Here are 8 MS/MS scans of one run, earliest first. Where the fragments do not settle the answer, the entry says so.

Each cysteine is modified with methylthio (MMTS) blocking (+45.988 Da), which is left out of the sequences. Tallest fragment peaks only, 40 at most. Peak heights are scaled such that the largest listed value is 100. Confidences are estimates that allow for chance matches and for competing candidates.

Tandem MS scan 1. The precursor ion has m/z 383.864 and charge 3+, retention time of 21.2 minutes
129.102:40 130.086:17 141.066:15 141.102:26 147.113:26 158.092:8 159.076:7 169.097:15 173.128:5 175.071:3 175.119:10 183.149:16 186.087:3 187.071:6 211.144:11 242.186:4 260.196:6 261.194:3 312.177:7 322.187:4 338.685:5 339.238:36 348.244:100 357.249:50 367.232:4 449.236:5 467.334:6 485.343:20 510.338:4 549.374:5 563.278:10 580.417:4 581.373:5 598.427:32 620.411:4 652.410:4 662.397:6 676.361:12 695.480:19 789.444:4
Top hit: ADSSILNHHR (fairly high)
Mods: none | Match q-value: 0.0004 | From protein: Uncharacterized protein (Mp_7g08290, A0AAF6BXD1)
Marked peaks:
129.102 40 unassigned
130.086 17 unassigned
141.066 15 unassigned
141.102 26 unassigned
147.113 26 unassigned
158.092 8 y1-NH3
159.076 7 a2
169.097 15 unassigned
173.128 5 unassigned
175.071 3 unassigned
175.119 10 y1
183.149 16 unassigned
186.087 3 unassigned
187.071 6 b2
211.144 11 unassigned
242.186 4 unassigned
260.196 6 unassigned
261.194 3 unassigned
312.177 7 y2
322.187 4 unassigned
338.685 5 y5 2+
339.238 36 unassigned
348.244 100 unassigned
357.249 50 unassigned
367.232 4 unassigned
449.236 5 y3
467.334 6 unassigned
485.343 20 unassigned
510.338 4 unassigned
549.374 5 unassigned
563.278 10 y4
580.417 4 unassigned
581.373 5 unassigned
598.427 32 unassigned
620.411 4 unassigned
652.410 4 unassigned
662.397 6 unassigned
676.361 12 y5
695.480 19 unassigned
789.444 4 y6

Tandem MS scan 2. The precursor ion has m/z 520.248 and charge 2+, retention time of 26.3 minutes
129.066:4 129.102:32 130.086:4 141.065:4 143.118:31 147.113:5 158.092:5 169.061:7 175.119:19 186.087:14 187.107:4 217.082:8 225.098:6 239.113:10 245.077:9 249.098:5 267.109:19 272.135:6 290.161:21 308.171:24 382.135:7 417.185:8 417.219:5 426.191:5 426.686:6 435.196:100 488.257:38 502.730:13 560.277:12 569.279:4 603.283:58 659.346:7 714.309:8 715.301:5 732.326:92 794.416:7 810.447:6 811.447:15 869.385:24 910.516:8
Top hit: GIHEDAQNR (high)
Mods: none | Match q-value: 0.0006
Marked peaks:
129.066 4 unassigned
129.102 32 unassigned
130.086 4 unassigned
141.065 4 unassigned
143.118 31 a2
147.113 5 unassigned
158.092 5 y1-NH3
169.061 7 unassigned
175.119 19 y1
186.087 14 unassigned
187.107 4 unassigned
217.082 8 ED-CO internal
225.098 6 unassigned
239.113 10 HE-CO internal
245.077 9 ED internal
249.098 5 HE-H2O internal
267.109 19 HE internal
272.135 6 y2-NH3
290.161 21 b3-H2O
308.171 24 b3
382.135 7 HED internal
417.185 8 unassigned
417.219 5 y3
426.191 5 y7-H2O 2+
426.686 6 y7-NH3 2+
435.196 100 y7 2+
488.257 38 y4
502.730 13 unassigned
560.277 12 unassigned
569.279 4 unassigned
603.283 58 y5
659.346 7 unassigned
714.309 8 y6-H2O
715.301 5 y6-NH3
732.326 92 y6
794.416 7 unassigned
810.447 6 unassigned
811.447 15 unassigned
869.385 24 y7
910.516 8 unassigned

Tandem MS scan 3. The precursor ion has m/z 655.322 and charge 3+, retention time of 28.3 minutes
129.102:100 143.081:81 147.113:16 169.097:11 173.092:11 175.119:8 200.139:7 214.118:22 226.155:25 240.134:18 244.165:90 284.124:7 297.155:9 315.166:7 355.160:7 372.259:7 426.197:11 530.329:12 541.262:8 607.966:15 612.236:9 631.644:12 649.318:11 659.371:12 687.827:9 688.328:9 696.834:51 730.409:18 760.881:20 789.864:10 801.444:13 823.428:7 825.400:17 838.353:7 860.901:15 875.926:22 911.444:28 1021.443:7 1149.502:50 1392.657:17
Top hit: AAATEKPVDEEAAESAKPK, carrying a sodium ion in place of a proton (+21.982 Da) at an undetermined site (fairly high)
Marked peaks:
129.102 100 y1-H2O
143.081 81 b2
147.113 16 y1
169.097 11 unassigned
173.092 11 AT internal
175.119 8 unassigned
200.139 7 AK internal
214.118 22 b3
226.155 25 y2-H2O
240.134 18 unassigned
244.165 90 y2
284.124 7 unassigned
297.155 9 b4-H2O
315.166 7 b4
355.160 7 unassigned
372.259 7 y3
426.197 11 b5-H2O
530.329 12 y5
541.262 8 y10 2+
607.966 15 y17 3+
612.236 9 unassigned
631.644 12 y18 3+
649.318 11 parent-H2O 3+
659.371 12 y6
687.827 9 y13-H2O 2+
688.328 9 y13-H2O 2+ iso1
696.834 51 y13 2+
730.409 18 y7
760.881 20 y14 2+
789.864 10 unassigned
801.444 13 y8
823.428 7 unassigned
825.400 17 y15 2+
838.353 7 unassigned
860.901 15 b17 2+
875.926 22 y16 2+
911.444 28 y17 2+
1021.443 7 unassigned
1149.502 50 unassigned
1392.657 17 y13

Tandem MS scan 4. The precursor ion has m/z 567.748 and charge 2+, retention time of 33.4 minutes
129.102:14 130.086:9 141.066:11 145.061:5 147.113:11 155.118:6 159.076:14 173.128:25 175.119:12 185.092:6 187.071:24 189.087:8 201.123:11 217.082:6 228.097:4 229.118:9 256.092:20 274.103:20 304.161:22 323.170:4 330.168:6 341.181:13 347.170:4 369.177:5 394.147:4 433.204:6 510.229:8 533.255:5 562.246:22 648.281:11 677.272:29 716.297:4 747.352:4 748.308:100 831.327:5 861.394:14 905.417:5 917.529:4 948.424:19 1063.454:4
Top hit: ADSIADEEER (high)
Mods: none | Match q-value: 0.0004
Marked peaks:
129.102 14 unassigned
130.086 9 unassigned
141.066 11 unassigned
145.061 5 unassigned
147.113 11 unassigned
155.118 6 unassigned
159.076 14 a2
173.128 25 SI-CO internal
175.119 12 y1
185.092 6 unassigned
187.071 24 b2
189.087 8 unassigned
201.123 11 SI internal
217.082 6 unassigned
228.097 4 unassigned
229.118 9 unassigned
256.092 20 b3-H2O
274.103 20 b3
304.161 22 y2
323.170 4 unassigned
330.168 6 unassigned
341.181 13 unassigned
347.170 4 unassigned
369.177 5 b4-H2O
394.147 4 unassigned
433.204 6 y3
510.229 8 unassigned
533.255 5 unassigned
562.246 22 y4
648.281 11 unassigned
677.272 29 y5
716.297 4 unassigned
747.352 4 unassigned
748.308 100 y6
831.327 5 unassigned
861.394 14 y7
905.417 5 unassigned
917.529 4 unassigned
948.424 19 y8
1063.454 4 y9

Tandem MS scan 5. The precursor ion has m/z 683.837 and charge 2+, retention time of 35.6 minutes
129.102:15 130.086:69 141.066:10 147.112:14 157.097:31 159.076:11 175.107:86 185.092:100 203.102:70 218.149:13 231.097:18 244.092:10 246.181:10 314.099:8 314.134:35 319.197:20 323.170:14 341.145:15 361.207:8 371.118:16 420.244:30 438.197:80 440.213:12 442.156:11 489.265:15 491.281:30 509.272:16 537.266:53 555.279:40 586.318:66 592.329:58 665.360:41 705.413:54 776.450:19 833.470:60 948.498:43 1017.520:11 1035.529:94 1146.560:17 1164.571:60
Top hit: TTESDGALTATTAK (high)
Mods: none | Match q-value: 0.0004 | From protein: Uncharacterized protein (MARPO_0112s0050, A0A2R6WC40)
Marked peaks:
129.102 15 y1-H2O
130.086 69 y1-NH3
141.066 10 unassigned
147.112 14 y1
157.097 31 unassigned
159.076 11 unassigned
175.107 86 a2
185.092 100 b2-H2O
203.102 70 b2
218.149 13 y2
231.097 18 TE internal
244.092 10 DGA internal
246.181 10 unassigned
314.099 8 unassigned
314.134 35 b3-H2O
319.197 20 y3
323.170 14 unassigned
341.145 15 unassigned
361.207 8 unassigned
371.118 16 unassigned
420.244 30 y4
438.197 80 unassigned
440.213 12 unassigned
442.156 11 unassigned
489.265 15 unassigned
491.281 30 y5
509.272 16 unassigned
537.266 53 unassigned
555.279 40 unassigned
586.318 66 unassigned
592.329 58 y6
665.360 41 unassigned
705.413 54 y7
776.450 19 y8
833.470 60 y9
948.498 43 y10
1017.520 11 y11-H2O
1035.529 94 y11
1146.560 17 y12-H2O
1164.571 60 y12

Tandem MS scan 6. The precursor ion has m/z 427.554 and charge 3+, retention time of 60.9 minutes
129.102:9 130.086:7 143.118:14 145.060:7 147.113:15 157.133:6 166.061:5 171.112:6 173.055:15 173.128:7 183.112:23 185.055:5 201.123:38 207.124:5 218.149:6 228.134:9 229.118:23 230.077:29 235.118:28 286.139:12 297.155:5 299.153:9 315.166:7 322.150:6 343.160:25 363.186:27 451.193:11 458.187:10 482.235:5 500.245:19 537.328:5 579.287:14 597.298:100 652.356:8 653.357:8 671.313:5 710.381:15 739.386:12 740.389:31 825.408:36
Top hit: LDGGLDIPHSEK (high)
Mods: none | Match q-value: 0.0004
Marked peaks:
129.102 9 y1-H2O
130.086 7 y1-NH3
143.118 14 GL-CO internal
145.060 7 DG-CO internal
147.113 15 y1
157.133 6 unassigned
166.061 5 unassigned
171.112 6 GL internal
173.055 15 DG internal
173.128 7 unassigned
183.112 23 unassigned
185.055 5 unassigned
201.123 38 a2
207.124 5 PH-CO internal
218.149 6 unassigned
228.134 9 GGL internal
229.118 23 b2
230.077 29 DGG internal
235.118 28 PH internal
286.139 12 b3
297.155 5 unassigned
299.153 9 y5 2+
315.166 7 a4
322.150 6 PHS internal
343.160 25 b4
363.186 27 y3
451.193 11 PHSE internal
458.187 10 unassigned
482.235 5 y4-H2O
500.245 19 y4
537.328 5 unassigned
579.287 14 y5-H2O
597.298 100 y5
652.356 8 unassigned
653.357 8 unassigned
671.313 5 unassigned
710.381 15 y6
739.386 12 unassigned
740.389 31 unassigned
825.408 36 y7

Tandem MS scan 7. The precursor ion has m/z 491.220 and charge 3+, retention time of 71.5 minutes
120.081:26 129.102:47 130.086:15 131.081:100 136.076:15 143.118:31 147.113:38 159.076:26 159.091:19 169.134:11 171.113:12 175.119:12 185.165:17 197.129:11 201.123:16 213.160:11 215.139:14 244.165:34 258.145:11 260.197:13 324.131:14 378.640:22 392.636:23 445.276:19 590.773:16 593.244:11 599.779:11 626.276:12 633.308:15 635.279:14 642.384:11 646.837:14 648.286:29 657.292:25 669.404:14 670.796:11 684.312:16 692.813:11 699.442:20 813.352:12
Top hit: SADLTEELTETPK and a calcium ion in place of two protons (+37.947 Da), position not fixed by the fragments (low)
Marked peaks:
120.081 26 unassigned
129.102 47 y1-H2O
130.086 15 y1-NH3
131.081 100 a2
136.076 15 unassigned
143.118 31 unassigned
147.113 38 y1
159.076 26 b2
159.091 19 unassigned
169.134 11 unassigned
171.113 12 unassigned
175.119 12 unassigned
185.165 17 unassigned
197.129 11 unassigned
201.123 16 unassigned
213.160 11 unassigned
215.139 14 unassigned
244.165 34 y2
258.145 11 unassigned
260.197 13 unassigned
324.131 14 unassigned
378.640 22 unassigned
392.636 23 unassigned
445.276 19 unassigned
590.773 16 y10-H2O 2+
593.244 11 unassigned
599.779 11 y10 2+
626.276 12 unassigned
633.308 15 unassigned
635.279 14 unassigned
642.384 11 unassigned
646.837 14 unassigned
648.286 29 y11-H2O 2+
657.292 25 y11 2+
669.404 14 unassigned
670.796 11 unassigned
684.312 16 unassigned
692.813 11 y12 2+
699.442 20 unassigned
813.352 12 unassigned

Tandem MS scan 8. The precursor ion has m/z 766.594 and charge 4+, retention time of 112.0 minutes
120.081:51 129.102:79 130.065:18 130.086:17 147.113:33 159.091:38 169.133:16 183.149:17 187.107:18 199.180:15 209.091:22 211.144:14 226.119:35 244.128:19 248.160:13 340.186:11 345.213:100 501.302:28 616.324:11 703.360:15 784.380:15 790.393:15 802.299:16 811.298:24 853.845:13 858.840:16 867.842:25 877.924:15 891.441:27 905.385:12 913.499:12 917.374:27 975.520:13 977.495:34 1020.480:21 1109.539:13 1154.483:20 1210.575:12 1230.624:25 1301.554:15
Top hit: DKSETTGADEEFWSIVPLETSSDGVPTK with a calcium ion in place of two protons (+37.947 Da); the site is not settled (fairly high)
Marked peaks:
120.081 51 imm(F)
129.102 79 y1-H2O
130.065 18 unassigned
130.086 17 y1-NH3
147.113 33 y1
159.091 38 imm(W)
169.133 16 unassigned
183.149 17 PL-CO internal
187.107 18 unassigned
199.180 15 unassigned
209.091 22 unassigned
211.144 14 PL internal
226.119 35 b2-H2O
244.128 19 b2
248.160 13 y2
340.186 11 PLE internal
345.213 100 y3
501.302 28 y5
616.324 11 y6
703.360 15 y7
784.380 15 unassigned
790.393 15 y8
802.299 16 b14-H2O 2+
811.298 24 b14 2+
853.845 13 unassigned
858.840 16 b15-H2O 2+
867.842 25 b15 2+
877.924 15 unassigned
891.441 27 y9
905.385 12 b9
913.499 12 unassigned
917.374 27 b16 2+
975.520 13 unassigned
977.495 34 unassigned
1020.480 21 y10
1109.539 13 unassigned
1154.483 20 unassigned
1210.575 12 unassigned
1230.624 25 y12
1301.554 15 unassigned

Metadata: The specimen is from Marchantia polymorpha. The sample was digested using trypsin. The instrument was Orbitrap Exploris 480, and the fragmentation method was HCD.